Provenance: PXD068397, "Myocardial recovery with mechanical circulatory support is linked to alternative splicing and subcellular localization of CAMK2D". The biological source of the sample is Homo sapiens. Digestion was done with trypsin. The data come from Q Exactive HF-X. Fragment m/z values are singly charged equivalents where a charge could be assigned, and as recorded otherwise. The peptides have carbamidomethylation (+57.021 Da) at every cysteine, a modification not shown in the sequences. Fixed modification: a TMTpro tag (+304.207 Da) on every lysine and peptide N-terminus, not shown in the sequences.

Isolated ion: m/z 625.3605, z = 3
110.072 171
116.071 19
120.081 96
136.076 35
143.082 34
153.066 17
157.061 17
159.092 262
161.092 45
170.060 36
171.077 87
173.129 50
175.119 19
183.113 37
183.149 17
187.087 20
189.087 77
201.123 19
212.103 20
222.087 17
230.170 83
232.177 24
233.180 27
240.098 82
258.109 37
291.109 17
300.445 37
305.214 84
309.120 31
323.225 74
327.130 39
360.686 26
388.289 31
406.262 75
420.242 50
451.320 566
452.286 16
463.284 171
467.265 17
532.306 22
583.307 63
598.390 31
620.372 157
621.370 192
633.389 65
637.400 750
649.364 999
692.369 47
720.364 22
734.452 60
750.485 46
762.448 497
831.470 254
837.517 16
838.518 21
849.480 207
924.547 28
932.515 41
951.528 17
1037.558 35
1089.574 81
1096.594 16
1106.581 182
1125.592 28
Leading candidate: TGWISTSSIWK
How sure: 99%
Precursor error: +0.1 ppm; Intensity explained: 76%; Cleavages seen: 10 of 10; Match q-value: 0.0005; Source protein: Isoleucine--tRNA ligase, mitochondrial (IARS2, Q9NSE4); Neutral mass: 1873.060 Da; Residues the ladder does not order: none
Interpreted peaks:
| m/z | ion |
|---|---|
| 159.09 | W immonium |
| 161.09 | ST-CO internal |
| 171.08 | ST-H2O internal |
| 173.13 | IS-CO internal |
| 183.11 | IS-H2O internal |
| 189.09 | ST internal |
| 201.12 | IS internal |
| 305.21 | tag ion |
| 406.26 | b1 |
| 451.32 | y1 |
| 463.28 | b2 |
| 620.37 | y2-NH3 |
| 621.37 | a3 |
| 637.40 | y2 |
| 649.36 | b3 |
| 734.45 | a4 |
| 750.49 | y3 |
| 762.45 | b4 |
| 831.47 | b5-H2O |
| 837.52 | y4 |
| 849.48 | b5 |
| 924.55 | y5 |
| 932.52 | b6-H2O |
| 1037.56 | b7 |
| 1106.58 | b8-H2O |